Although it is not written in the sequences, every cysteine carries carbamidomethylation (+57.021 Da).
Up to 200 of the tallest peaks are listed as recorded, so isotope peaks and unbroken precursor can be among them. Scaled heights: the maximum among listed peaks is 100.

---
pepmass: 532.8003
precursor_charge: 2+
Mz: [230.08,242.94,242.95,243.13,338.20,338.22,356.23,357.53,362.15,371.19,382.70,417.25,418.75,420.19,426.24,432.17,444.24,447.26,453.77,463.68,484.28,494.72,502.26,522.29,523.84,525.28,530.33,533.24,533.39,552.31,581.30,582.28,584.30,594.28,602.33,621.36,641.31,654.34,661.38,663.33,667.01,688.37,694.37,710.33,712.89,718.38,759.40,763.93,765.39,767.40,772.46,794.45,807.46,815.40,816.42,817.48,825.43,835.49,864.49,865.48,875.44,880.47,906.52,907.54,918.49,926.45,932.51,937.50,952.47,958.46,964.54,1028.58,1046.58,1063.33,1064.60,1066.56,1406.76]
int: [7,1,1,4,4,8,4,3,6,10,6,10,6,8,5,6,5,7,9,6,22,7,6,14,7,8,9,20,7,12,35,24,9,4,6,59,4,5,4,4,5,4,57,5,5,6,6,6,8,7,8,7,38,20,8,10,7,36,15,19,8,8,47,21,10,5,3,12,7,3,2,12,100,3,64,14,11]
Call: GTAK(+86.04)VDFLK (0.90)
Error: -5.0 ppm; Explained intensity: 20%; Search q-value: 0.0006; Protein: Leucine--tRNA ligase, cytoplasmic (Lars1, Q8BMJ2); Protein's organism: Mus musculus; Residues whose order the peaks leave open: G1-T2, D6-L8
Marked peaks:
  444.24 b4
  453.77 y7 2+
  522.29 y4
  621.36 y5
  641.31 b6-NH3
  817.48 y6-H2O
  835.49 y6
  906.52 y7
  918.49 b8

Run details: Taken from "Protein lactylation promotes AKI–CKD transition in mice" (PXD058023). Species of origin: Mus musculus. Recorded for this sample: material: kidney. Proteins were digested with trypsin. Measurements were performed with timsTOF Pro as the instrument. Fragment peaks have been charge-reduced to 1+ wherever their charge could be determined.